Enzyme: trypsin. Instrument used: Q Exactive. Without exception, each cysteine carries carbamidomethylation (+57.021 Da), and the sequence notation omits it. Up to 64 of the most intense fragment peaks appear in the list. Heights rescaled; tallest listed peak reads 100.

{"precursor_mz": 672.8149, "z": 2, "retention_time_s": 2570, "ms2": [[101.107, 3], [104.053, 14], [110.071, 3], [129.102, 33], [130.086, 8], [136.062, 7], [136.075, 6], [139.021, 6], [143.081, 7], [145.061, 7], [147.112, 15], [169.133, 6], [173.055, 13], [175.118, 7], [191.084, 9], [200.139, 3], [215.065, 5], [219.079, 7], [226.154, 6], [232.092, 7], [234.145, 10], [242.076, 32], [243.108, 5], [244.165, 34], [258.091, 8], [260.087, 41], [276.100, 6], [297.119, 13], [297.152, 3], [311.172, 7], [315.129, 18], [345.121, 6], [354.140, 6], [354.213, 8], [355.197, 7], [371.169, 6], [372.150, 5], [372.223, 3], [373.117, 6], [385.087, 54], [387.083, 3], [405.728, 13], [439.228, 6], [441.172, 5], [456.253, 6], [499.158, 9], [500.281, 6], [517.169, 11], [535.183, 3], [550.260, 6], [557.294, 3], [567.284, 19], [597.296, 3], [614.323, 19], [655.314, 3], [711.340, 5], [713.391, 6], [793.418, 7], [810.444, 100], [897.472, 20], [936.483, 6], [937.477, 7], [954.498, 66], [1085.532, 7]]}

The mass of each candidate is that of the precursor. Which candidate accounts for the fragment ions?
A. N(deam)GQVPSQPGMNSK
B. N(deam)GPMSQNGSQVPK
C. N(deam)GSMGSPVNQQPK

N(deam)GSMGSPVNQQPK, choice C. A count of matched b and y ions gives 3 for A, 3 for B and 14 for C.

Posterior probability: 98%
Explained peaks: y7+ 810.444; y9+ 954.498; b3+ 260.087; y2+ 244.165; y1-H2O+ 129.102; b3-H2O+ 242.076; y8+ 897.472; y5+ 614.323; int PVNQQ 567.284; y1+ 147.112; M immonium 104.053; b2+ 173.055; y7++ 405.728; b6-H2O+ 517.169; int SM-CO 191.084; y3-H2O+ 354.213; y1-NH3+ 130.086; int GSM-H2O 258.091; y3-NH3+ 355.197; int PVN 311.172; a3+ 232.092; a2+ 145.061; y9-NH3+ 937.477; y7-NH3+ 793.418; y10+ 1085.532; int SM 219.079; y2-H2O+ 226.154; int NQQ 371.169; b4-H2O+ 373.117; y6+ 713.391; int PVNQ 439.228; y9-H2O+ 936.483; y4+ 500.281; int GSM 276.100; int NQ 243.108; y5-NH3+ 597.296; y3+ 372.223; b6+ 535.183; K immonium 101.107